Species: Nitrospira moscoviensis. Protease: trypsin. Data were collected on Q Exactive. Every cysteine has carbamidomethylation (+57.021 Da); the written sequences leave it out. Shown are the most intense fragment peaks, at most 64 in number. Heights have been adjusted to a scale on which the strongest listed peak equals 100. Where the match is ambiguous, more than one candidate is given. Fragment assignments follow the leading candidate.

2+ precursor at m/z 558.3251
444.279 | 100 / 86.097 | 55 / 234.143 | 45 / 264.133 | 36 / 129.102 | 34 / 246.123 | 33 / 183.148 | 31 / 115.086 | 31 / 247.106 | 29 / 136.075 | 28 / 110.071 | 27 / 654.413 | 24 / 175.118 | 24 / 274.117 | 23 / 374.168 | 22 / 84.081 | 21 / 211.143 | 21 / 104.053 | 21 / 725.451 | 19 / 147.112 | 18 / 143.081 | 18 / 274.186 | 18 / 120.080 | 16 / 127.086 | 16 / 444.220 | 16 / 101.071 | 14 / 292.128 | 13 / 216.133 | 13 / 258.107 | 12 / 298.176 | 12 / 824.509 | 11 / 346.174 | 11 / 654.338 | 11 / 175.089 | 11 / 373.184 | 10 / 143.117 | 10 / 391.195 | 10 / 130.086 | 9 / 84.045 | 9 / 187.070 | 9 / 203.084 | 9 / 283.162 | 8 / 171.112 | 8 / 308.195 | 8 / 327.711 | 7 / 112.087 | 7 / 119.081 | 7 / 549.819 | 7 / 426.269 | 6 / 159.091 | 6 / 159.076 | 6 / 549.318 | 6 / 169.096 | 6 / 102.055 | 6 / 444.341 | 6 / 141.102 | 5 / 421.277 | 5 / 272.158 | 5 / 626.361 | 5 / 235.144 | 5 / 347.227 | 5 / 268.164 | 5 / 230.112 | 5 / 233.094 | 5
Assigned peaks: 147.11 = y1 +K, 234.14 = y2 +S, 347.23 = y3 +I, 444.28 = y4 +P, 654.41 = y6 +PL, 327.71 = y6^2, 725.45 = y7 +A, 292.13 = b2 +QY, 391.20 = b3 +V, 129.10 = y1-H2O, 130.09 = y1-NH3, 216.13 = y2-H2O, 426.27 = y4-H2O, 274.12 = b2-H2O, 373.18 = b3-H2O, 374.17 = b3-NH3, 444.22 = b4-H2O, 101.07 = a1, 264.13 = a2, 549.32 = prec-H2O^2, 141.10 = internal AP-CO, 143.12 = internal VA-CO, 169.10 = internal AP, 171.11 = internal VA, 183.15 = internal PL-CO, 211.14 = internal PL, 268.16 = internal VAP, 298.18 = internal PIS, 308.20 = internal PLP, 421.28 = internal PLPI, 84.05 = imm. Q-NH3, 84.08 = imm. K-NH3, 86.10 = imm. L/I, 136.08 = imm. Y, 549.82 = prec-H2O^2+i
Possible sequences:
  QYVAPLPISK, probability 0.99
Chemical formula: C53H86N12O14 | Theoretical neutral mass: 1114.6386 Da | Intensity explained: 64% | Cleavages seen: 7 of 9 | Protein: Anthranilate phosphoribosyltransferase (trpD, A0A0K2G7C8) | Residues: 68-77